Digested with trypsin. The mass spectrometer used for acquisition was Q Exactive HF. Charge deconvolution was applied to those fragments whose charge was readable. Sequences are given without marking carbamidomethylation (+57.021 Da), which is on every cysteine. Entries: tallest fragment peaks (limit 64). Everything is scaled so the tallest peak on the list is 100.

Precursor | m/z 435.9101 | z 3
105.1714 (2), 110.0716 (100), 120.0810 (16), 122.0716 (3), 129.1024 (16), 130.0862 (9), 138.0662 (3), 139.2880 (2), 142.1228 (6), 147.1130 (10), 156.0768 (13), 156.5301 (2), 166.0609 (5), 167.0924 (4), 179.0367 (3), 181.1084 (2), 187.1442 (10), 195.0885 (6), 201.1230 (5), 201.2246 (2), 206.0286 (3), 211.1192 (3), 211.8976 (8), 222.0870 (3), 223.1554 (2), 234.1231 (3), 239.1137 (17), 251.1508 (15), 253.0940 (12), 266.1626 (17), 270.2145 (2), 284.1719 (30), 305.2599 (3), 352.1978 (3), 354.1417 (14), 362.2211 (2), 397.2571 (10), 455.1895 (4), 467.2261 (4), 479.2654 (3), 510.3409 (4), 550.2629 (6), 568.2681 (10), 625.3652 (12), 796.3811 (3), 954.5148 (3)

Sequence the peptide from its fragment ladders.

A neutral mass of 1304.708 Da follows from the precursor at m/z 435.9101 with charge 3+.

y series, read from the C-terminus, starting from water plus a proton (19.018):
y1 147.1130: +128.0952 = K
y2 284.1719: +137.0589 = H
y3 397.2571: +113.0852 = L/I
y4 510.3409: +113.0838 = L/I
y5 625.3652: +115.0243 = D
y? 954.5148: +329.1496 = a stretch of undetermined residues
Difference between MH+ and the last y ion: 351.20 = a stretch of undetermined residues

The b ions, taken from the N-terminus, build up from a proton (1.007):
b? 352.1978: +351.1905 = a stretch of undetermined residues
b? 467.2261: +115.0283 = D
b? 568.2681: +101.0420 = T
b? 796.3811: +228.1130 = maybe D + L/I, or E + V, or M + P; order not shown

b 568.2681 plus y 625.3652 differs from the neutral mass plus two protons by 113.09 = L/I

Result: [gap 351.1905]DTLDLLHK, incomplete where a mass is shown. L is written for L/I.

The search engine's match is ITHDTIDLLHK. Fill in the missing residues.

351.1905: ITH, 351.191 by calculation
Its calculated mass is 1304.709 Da, and the precursor gives 1304.708.

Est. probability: 98%
Fragment matches:
H immonium	110.0716
y2	284.1719
internal TH	239.1137
y2-H2O	266.1626
y1-H2O	129.1024
internal LH	251.1508
internal THD	354.1417
internal HD	253.0940
y5	625.3652
b5	568.2681
a2	187.1442
y1	147.1130
y3	397.2571
y1-NH3	130.0862
b5-H2O	550.2629
y4	510.3409
b4	467.2261
internal THDT	455.1895
b7	796.3811
internal TH-CO	211.1192
y8	954.5148
b3	352.1978
internal LH-CO	223.1554